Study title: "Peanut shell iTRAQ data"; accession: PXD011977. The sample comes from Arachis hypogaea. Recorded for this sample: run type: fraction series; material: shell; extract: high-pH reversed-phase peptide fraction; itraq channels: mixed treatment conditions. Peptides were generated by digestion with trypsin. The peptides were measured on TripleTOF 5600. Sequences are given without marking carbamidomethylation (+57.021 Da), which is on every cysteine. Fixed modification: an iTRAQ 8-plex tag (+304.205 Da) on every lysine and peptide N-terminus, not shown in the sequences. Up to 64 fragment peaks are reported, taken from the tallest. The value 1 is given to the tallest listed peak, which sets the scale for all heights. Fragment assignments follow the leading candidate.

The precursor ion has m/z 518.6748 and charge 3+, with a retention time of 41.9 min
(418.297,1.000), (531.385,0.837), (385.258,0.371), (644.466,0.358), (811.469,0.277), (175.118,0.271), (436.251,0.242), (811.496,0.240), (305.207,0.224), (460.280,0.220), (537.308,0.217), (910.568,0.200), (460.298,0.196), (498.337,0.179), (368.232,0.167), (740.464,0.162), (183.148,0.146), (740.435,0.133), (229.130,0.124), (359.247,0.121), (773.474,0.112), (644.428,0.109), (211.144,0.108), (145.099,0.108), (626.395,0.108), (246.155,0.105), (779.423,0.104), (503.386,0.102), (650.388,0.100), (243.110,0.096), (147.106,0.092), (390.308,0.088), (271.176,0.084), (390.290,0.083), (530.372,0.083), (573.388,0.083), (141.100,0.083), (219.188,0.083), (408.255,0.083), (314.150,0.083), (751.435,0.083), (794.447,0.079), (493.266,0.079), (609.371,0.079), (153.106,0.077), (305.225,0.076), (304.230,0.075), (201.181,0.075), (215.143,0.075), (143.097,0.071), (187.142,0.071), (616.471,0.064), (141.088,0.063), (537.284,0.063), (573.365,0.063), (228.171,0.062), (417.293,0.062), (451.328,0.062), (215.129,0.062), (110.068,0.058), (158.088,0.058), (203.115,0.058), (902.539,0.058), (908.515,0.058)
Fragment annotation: 175.118: y(1), 385.258: y(3), 498.337: y(4), 626.395: y(5), 740.435: y(6), 811.469: y(7), 418.297: b(1), 531.385: b(2), 644.466: b(3), 271.176: y(2)-NH3, 368.232: y(3)-NH3, 609.371: y(5)-NH3, 794.447: y(7)-NH3, 390.308: a(1), 503.386: a(2), 616.471: a(3), 183.148: LP-CO internal, 211.144: LP internal, 243.110: NQ internal
Proposed peptide: IIIVANQLPIR
Reliability: 0.99
Close rivals: none
Mods: only the fixed ones | Elemental formula: C65[13C]7H128N19[15N]O17 | Mass error: +3.5 ppm | Explained intensity: 49% | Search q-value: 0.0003 | Precursor neutral mass: 1553.003 Da